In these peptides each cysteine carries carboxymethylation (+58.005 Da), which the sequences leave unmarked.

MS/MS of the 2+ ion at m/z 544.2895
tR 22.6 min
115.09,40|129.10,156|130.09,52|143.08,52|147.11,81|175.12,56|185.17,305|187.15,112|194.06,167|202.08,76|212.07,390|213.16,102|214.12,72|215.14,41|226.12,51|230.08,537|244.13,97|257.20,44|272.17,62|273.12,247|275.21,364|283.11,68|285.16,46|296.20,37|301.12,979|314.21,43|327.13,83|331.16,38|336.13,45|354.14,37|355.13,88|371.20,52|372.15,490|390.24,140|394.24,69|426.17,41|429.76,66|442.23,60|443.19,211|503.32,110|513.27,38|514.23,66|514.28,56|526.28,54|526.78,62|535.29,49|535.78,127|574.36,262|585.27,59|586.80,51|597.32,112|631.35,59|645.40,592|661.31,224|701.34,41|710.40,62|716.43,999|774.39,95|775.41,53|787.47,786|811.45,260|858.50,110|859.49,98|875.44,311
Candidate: [+27.9949]-SNAAAAALDKK
Confidence: good
Monoisotopic mass: 1086.5669 Da
Error: -2.3 ppm
Bond coverage: 9 of 10
Ion assignments: int(AA-CO) = 115.09 | y1-H2O = 129.10 | y1-NH3 = 130.09 | int(AA) = 143.08 | y1 = 147.11 | a2 = 202.08 | b2-H2O = 212.07 | int(AAA) = 214.12 | b2 = 230.08 | int(DK) = 244.13 | y2-H2O = 257.20 | a3 = 273.12 | y2 = 275.21 | b3-H2O = 283.11 | int(AAAA) = 285.16 | b3 = 301.12 | b4-H2O = 354.14 | b4-NH3 = 355.13 | int(AALD) = 371.20 | b4 = 372.15 | y3 = 390.24 | y8++ = 394.24 | b5-NH3 = 426.17 | y9++ = 429.76 | b5 = 443.19 | y4 = 503.32 | b6 = 514.23 | precursor-H2O++ = 535.29 | precursor-NH3++ = 535.78 | y5 = 574.36 | b7 = 585.27 | y6 = 645.40 | y7 = 716.43 | y8 = 787.47 | y9 = 858.50

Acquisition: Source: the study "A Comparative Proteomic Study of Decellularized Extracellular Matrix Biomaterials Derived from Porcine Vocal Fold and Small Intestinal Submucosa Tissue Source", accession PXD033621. Sample species: Sus scrofa. Sample conditions: material: vocal fold; treatment: decellularized. The protease used was trypsin. Spectrometer: Orbitrap Fusion.